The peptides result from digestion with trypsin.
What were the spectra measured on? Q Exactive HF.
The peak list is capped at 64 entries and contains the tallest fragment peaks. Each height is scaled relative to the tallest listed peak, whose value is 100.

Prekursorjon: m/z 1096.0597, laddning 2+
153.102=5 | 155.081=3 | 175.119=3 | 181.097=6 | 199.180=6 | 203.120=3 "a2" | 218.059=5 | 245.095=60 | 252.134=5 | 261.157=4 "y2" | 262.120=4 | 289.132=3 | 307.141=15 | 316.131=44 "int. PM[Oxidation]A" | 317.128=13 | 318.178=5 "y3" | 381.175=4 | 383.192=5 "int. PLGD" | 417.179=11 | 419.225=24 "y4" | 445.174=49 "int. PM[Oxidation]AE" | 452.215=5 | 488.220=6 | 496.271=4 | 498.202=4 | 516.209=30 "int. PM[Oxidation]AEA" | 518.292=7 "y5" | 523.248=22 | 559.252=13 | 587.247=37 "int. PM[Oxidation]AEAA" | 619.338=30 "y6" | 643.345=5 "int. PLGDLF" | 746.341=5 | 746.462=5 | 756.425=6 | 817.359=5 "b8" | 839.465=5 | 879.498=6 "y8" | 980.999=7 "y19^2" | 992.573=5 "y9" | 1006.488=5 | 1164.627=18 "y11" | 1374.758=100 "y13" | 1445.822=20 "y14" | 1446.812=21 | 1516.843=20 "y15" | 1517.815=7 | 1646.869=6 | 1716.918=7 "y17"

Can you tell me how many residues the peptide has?
Residue count: 21.

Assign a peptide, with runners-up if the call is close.
VMPM[Oxidation]AEAAPLGDLFITVTGNK (0.95)